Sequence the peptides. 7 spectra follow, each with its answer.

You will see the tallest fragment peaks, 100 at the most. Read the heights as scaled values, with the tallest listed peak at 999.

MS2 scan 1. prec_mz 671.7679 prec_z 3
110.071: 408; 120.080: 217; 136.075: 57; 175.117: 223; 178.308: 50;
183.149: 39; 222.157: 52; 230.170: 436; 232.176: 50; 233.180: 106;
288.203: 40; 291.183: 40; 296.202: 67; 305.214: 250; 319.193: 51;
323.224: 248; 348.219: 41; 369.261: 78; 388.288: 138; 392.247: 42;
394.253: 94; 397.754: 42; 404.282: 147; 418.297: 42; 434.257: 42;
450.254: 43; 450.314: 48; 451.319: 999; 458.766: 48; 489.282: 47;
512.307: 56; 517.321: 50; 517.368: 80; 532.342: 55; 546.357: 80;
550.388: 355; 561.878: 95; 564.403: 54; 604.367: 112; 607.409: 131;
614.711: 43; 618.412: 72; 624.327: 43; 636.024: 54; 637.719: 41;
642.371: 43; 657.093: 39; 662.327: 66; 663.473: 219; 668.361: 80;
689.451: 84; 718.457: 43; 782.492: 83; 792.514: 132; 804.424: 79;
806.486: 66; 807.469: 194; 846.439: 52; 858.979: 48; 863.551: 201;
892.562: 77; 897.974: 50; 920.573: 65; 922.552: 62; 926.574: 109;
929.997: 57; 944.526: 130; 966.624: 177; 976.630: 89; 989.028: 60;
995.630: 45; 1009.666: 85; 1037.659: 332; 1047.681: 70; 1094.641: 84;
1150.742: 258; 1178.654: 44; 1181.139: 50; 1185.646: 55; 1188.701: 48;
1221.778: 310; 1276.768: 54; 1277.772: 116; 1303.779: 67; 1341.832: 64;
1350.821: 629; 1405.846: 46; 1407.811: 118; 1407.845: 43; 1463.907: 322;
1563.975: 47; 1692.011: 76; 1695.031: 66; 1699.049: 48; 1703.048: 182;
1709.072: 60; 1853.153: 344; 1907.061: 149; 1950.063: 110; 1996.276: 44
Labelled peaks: 305.214 cleaved tag | 369.261 b1 2+ | 451.319 y1 | 550.388 y2 | 663.473 y3 | 792.514 y4 | 863.551 y5 | 966.624 b3 | 976.630 y6 | 1009.666 a4 | 1037.659 b4 | 1047.681 y7 | 1150.742 b5 | 1221.778 b6 | 1276.768 y9 | 1350.821 b7 | 1463.907 b8
Candidates:
1. (+304.21)-K(+304.21)QTALAELVK(+304.21) - very high, 99%
Mass error: +0.2 ppm
Taxon: Mus musculus
Stretches of unproven order: Q2-T3

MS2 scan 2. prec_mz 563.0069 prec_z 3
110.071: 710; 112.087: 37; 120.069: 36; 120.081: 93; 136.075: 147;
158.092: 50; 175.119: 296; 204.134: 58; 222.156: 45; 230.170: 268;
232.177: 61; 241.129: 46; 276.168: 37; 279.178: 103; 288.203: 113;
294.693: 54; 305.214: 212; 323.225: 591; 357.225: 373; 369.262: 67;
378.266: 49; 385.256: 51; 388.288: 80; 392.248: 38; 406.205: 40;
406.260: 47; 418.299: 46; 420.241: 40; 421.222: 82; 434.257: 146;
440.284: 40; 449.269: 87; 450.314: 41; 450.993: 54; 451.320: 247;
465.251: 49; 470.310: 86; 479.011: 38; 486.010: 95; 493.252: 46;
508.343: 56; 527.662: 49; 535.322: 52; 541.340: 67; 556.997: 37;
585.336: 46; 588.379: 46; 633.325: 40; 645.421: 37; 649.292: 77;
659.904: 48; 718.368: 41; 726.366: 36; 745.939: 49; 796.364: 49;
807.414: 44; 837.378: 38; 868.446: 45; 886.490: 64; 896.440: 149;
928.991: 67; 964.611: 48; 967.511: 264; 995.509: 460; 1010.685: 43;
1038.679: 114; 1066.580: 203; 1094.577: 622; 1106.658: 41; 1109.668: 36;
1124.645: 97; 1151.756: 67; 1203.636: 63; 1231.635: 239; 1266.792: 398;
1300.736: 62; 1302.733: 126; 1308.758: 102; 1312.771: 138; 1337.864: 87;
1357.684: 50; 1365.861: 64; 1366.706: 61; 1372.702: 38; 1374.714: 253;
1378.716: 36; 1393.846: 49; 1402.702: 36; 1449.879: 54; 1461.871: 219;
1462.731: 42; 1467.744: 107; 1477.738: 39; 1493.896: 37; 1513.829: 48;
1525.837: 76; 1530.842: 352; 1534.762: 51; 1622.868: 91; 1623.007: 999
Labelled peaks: 112.087 R-NH3 immonium | 158.092 y1-NH3 | 175.119 y1 | 305.214 cleaved tag | 357.225 y3-CH4SO | 369.262 b1 2+ | 421.222 y3 | 470.310 b3 2+ | 556.997 precursor-H2O 3+ | 585.336 y5-CH4SO | 1010.685 a4 | 1038.679 b4 | 1151.756 b5 | 1266.792 b6 | 1337.864 a7 | 1365.861 b7
Candidates:
1. (+304.21)-K(+304.21)TTVLDVM(+15.99)R - high, 90%
Mass error: -0.4 ppm
Stretches of unproven order: none

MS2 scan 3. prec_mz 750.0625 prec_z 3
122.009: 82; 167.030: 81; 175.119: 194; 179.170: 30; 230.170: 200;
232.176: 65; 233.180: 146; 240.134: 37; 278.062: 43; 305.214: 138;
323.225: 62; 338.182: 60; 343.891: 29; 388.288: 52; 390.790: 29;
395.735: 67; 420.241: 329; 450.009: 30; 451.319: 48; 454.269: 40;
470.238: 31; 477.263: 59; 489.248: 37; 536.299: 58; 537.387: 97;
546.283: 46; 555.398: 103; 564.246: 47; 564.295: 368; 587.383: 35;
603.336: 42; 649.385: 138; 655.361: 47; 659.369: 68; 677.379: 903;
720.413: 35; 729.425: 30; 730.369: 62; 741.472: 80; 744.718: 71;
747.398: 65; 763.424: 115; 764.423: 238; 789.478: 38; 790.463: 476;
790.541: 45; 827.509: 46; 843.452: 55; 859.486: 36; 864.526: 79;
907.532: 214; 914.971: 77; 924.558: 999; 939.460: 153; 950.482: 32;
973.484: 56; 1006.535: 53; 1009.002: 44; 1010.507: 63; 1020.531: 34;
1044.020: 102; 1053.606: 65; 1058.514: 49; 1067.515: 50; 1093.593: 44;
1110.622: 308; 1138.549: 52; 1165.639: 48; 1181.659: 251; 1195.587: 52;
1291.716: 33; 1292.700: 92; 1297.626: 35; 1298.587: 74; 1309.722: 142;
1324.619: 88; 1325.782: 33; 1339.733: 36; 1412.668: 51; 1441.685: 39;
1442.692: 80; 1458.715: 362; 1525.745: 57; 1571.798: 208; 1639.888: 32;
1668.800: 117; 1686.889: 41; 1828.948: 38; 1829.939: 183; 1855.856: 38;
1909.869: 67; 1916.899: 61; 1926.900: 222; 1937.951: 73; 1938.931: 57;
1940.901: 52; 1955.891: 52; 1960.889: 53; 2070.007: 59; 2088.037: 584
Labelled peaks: 175.119 y1 | 278.062 internal-C[+45.9877]Q | 305.214 cleaved tag | 338.182 y2 | 420.241 b1 | 454.269 y5-NH3 2+ | 477.263 b2 | 536.299 a3 | 546.283 b3-H2O | 564.295 b3 | 587.383 internal-PGK[+304.2071] | 649.385 a4 | 655.361 y9 2+ | 659.369 b4-H2O | 677.379 b4 | 790.463 b5 | 827.509 y4 | 907.532 y5-NH3 | 914.971 y14 2+ | 924.558 y5 | 939.460 b6 | 1053.606 y6 | 1067.515 b7 | 1093.593 y7-NH3 | 1110.622 y7 | 1138.549 b8 | 1181.659 y8 | 1195.587 b9 | 1291.716 y9-H2O | 1292.700 y9-NH3 | 1309.722 y9 | 1324.619 b10 | 1441.685 y10-NH3 | 1458.715 y10 | 1571.798 y11 | 1828.948 y14
Candidates:
1. [+304.2071]-DGSLIC[+45.9877]QAGEPGK[+304.2071]YR - high, 90%
Taxon: Mus musculus

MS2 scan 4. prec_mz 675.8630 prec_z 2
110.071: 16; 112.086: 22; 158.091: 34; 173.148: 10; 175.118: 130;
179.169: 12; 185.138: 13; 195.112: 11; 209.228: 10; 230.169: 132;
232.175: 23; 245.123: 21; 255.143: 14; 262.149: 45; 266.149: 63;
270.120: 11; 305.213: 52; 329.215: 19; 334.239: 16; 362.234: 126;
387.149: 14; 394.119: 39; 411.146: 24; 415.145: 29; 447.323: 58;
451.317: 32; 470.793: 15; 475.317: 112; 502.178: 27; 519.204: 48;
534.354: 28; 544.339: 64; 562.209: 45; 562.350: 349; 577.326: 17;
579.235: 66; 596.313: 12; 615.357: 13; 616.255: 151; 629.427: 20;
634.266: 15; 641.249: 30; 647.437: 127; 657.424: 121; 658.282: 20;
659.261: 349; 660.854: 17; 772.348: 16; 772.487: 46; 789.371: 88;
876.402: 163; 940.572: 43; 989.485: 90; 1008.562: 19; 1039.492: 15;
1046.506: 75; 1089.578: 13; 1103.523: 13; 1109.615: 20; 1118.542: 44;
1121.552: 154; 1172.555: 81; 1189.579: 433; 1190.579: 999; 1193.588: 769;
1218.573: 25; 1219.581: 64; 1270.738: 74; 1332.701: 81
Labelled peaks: 112.086 R-NH3 immonium | 158.091 y1-NH3 | 175.118 y1 | 245.123 y2-NH3 | 262.149 y2 | 266.149 internal-PPA | 305.213 cleaved tag | 334.239 a1 | 362.234 b1 | 394.119 y3-NH3 | 411.146 y3 | 415.145 internal-PPAC[+45.9877] | 447.323 a2 | 475.317 b2 | 502.178 internal-PPAC[+45.9877]S | 534.354 a3 | 544.339 b3-H2O | 562.209 y5-NH3 | 562.350 b3 | 579.235 y5 | 657.424 b4-H2O | 658.282 y6-H2O | 659.261 y6-NH3 | 772.348 y7-NH3 | 772.487 b5 | 789.371 y7 | 876.402 y8 | 940.572 b7 | 989.485 y9 | 1089.578 b8
Candidates:
1. [+304.2071]-GLSLPPAC[+45.9877]SR - high, 90%
Taxon: Mus musculus

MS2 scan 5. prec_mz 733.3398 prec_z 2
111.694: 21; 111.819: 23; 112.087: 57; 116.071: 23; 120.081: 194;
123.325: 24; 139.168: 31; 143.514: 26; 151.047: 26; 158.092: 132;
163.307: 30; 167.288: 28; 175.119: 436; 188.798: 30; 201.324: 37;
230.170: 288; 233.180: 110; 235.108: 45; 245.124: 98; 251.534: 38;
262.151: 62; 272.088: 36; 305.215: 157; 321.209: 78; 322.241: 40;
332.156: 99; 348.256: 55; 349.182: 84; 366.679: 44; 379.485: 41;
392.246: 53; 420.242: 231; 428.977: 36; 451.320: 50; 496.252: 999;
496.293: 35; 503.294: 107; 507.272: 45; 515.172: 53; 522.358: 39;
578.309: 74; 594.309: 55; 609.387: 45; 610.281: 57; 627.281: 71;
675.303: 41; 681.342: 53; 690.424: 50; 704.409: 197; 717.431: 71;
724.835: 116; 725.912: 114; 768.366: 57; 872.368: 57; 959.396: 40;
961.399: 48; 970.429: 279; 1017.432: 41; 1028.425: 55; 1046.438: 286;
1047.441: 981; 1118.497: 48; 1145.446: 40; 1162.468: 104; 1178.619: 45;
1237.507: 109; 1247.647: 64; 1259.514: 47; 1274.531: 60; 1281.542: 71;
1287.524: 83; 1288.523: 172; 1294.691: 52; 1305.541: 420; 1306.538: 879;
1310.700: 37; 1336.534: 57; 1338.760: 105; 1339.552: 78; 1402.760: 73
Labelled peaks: 112.087 R-NH3 immonium | 120.081 F immonium | 158.092 y1-NH3 | 175.119 y1 | 245.124 y2-NH3 | 262.151 y2 | 305.215 cleaved tag | 332.156 y3-NH3 | 349.182 y3 | 392.246 a1 | 420.242 b1 | 496.252 y4 | 507.272 b2 | 594.309 b3 | 681.342 b4 | 768.366 b5 | 872.368 y8 | 970.429 b7 | 1028.425 y10-H2O | 1046.438 y10
Candidates:
1. (+304.21)-DSSSSSDFSSR - very high, 99%
Mass error: -0.2 ppm
Taxon: Mus musculus
Stretches of unproven order: S6-D7

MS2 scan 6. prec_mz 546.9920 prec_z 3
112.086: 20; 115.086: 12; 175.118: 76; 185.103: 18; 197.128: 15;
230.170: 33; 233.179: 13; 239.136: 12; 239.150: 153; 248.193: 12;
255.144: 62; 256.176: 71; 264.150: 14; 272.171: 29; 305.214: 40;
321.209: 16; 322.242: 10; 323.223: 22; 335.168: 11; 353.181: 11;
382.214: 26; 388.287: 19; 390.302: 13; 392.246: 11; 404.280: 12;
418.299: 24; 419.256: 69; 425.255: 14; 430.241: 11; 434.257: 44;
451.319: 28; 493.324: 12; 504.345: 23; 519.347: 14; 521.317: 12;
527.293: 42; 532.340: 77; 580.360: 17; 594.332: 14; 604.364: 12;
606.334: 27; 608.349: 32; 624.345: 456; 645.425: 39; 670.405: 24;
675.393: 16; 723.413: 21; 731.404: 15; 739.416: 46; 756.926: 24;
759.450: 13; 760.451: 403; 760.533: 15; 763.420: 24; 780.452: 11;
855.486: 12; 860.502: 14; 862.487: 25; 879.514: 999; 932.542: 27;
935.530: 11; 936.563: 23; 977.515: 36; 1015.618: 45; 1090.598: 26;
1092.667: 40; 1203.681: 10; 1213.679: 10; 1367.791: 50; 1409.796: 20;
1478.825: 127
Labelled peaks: 112.086 R-NH3 immonium | 175.118 y1 | 255.144 y2-NH3 | 256.176 internal-VR | 264.150 y5 2+ | 272.171 y2 | 305.214 cleaved tag | 353.181 internal-PPAS | 382.214 y7-NH3 2+ | 419.256 b1 | 430.241 y4 | 504.345 a2 | 527.293 y5 | 532.340 b2 | 606.334 y6-H2O | 624.345 y6 | 645.425 b3 | 675.393 b10-H2O 2+ | 760.451 b4 | 763.420 y7-NH3 | 780.452 y7 | 862.487 y8-NH3 | 879.514 y8 | 977.515 y9-NH3 | 1015.618 b6 | 1090.598 y10-NH3 | 1203.681 y11-NH3 | 1367.791 b10
Candidates:
1. (+304.21)-NILDVRPPASPR - very high, 99%
Mass error: +0.2 ppm
Taxon: Mus musculus
Stretches of unproven order: A9-S10

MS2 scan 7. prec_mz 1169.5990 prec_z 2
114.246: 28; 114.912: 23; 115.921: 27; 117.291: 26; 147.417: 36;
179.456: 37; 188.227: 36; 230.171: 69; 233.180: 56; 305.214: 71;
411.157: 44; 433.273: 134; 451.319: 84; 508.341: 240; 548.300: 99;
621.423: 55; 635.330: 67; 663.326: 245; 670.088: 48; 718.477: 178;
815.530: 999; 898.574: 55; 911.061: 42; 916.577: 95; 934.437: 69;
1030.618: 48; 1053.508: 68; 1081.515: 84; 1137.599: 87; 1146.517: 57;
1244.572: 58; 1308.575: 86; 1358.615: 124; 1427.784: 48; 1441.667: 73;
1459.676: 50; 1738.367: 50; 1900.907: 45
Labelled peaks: 305.214 cleaved tag | 433.273 b1 | 451.319 y1 | 508.341 y2 | 548.300 b2 | 621.423 y3 | 635.330 a3 | 663.326 b3 | 718.477 y4 | 815.530 y5 | 898.574 y6-H2O | 916.577 y6 | 934.437 b6-CH4SO | 1030.618 y7 | 1081.515 b7-CH4SO | 1137.599 precursor-CH4SO 2+ | 1244.572 b8-CH4SO | 1308.575 b8 | 1358.615 b9-CH4SO | 1427.784 y10
Candidates:
1. (+304.21)-QDDM(+15.99)TSFYNTPPLGK(+304.21) - very high, 99%
Mass error: +1.1 ppm
Taxon: Mus musculus
Stretches of unproven order: M4-T5, S6-Y8

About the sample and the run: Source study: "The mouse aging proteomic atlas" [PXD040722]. Source organism: Mus musculus. Tissue pulverised in liquid nitrogen; whole-tissue lysate in Laemmli buffer or low-soluble fraction after SDS/water washes; S-Trap trypsin digestion, TMT16plex labelling, high-pH RP fractionation; nano-LC C18 on Orbitrap Fusion Lumos, positive DDA. Protease: trypsin. Instrument for these spectra: Orbitrap Fusion Lumos.